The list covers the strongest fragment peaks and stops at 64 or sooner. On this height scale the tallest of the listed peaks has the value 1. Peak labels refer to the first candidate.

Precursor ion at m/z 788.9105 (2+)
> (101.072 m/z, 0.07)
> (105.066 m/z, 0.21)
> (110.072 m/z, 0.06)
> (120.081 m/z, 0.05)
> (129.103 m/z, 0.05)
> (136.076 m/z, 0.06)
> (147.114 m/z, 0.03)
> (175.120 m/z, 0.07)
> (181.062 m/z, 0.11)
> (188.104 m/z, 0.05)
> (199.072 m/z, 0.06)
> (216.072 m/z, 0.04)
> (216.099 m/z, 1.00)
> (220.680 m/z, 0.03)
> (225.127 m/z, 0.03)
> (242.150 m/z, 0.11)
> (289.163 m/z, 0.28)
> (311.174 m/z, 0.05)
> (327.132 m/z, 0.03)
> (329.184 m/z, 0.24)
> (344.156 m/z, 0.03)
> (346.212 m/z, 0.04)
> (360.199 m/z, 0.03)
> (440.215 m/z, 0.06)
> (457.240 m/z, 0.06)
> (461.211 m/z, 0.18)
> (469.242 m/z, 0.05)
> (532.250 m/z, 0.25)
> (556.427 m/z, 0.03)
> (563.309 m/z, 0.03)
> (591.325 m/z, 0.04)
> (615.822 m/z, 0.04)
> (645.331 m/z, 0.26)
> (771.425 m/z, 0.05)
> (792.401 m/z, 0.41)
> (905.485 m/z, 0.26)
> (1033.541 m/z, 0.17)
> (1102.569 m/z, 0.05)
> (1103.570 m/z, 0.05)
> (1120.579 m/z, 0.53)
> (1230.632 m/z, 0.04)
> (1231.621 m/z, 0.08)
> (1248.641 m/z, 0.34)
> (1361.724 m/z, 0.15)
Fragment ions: 175.12 is y1 +R | 289.16 is y2 +N | 461.21 is y4 +GD | 532.25 is y5 +A | 645.33 is y6 +L | 792.40 is y7 +F | 905.49 is y8 +L | 1033.54 is y9 +Q | 1120.58 is y10 +S | 1248.64 is y11 +Q | 1361.72 is y12 +I | 216.10 is b2 +SQ | 329.18 is b3 +I | 457.24 is b4 +Q | 1102.57 is y10-H2O | 1230.63 is y11-H2O | 1231.62 is y11-NH3 | 615.82 is y11-H2O^2 | 199.07 is b2-NH3 | 311.17 is b3-H2O | 440.22 is b4-NH3 | 188.10 is a2 | 242.15 is internal QI | 344.16 is internal QSQ | 101.07 is Imm-Q | 120.08 is Imm-F | 1103.57 is y10-H2O+i
Call: SQIQSQLFLAGDNR
Estimated probability: 0.99
Modified residues: none
Molecular formula: C67H109N21O23
Calculated mass: 1575.8005 Da
Mass error: +3.8 ppm
Matched intensity: 84%
Bond coverage: 11 of 13
Neutral mass: 1575.806 Da

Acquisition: The sample material stems from Saccharomyces cerevisiae. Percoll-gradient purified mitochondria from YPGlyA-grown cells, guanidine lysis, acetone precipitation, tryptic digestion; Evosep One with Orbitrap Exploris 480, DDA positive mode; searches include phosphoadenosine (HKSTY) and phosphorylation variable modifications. For digestion, trypsin was used. Frag. method: HCD.